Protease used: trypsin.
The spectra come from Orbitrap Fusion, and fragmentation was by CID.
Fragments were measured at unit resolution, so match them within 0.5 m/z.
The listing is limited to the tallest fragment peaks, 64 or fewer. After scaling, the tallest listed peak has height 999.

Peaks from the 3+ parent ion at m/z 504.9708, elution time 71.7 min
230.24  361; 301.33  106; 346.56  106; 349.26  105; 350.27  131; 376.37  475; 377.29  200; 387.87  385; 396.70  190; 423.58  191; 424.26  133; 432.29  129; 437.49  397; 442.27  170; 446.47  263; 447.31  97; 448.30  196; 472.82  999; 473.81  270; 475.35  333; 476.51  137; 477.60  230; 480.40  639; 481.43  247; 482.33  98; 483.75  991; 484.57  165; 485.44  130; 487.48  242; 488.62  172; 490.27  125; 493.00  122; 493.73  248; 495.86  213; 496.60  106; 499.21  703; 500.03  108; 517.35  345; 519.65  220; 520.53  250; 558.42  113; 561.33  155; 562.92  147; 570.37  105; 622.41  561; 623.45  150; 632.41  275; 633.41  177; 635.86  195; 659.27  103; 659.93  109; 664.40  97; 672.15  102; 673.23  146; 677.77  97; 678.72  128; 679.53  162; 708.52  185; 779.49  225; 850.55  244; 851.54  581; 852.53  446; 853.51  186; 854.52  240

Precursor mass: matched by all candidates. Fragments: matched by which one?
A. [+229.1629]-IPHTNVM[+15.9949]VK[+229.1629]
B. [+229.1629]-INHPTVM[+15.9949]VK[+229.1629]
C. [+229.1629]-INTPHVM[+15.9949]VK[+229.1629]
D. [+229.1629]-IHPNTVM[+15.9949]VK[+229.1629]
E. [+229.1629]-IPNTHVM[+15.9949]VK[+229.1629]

D, which is [+229.1629]-IHPNTVM[+15.9949]VK[+229.1629]. The counts of b and y ions that match are 7 for A, 7 for B, 7 for C, 9 for D and 7 for E.

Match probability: 99%
Peak assignments:
* 346.56 = b4++
* 376.37 = y1
* 387.87 = b5-H2O++
* 396.70 = b5++
* 437.49 = b6-H2O++
* 446.47 = b6++
* 475.35 = y2
* 476.51 = y2 13C
* 480.40 = b2
* 481.43 = b2 13C
* 499.21 = prec-H2O+++
* 517.35 = y7++
* 622.41 = y3
* 623.45 = y3 13C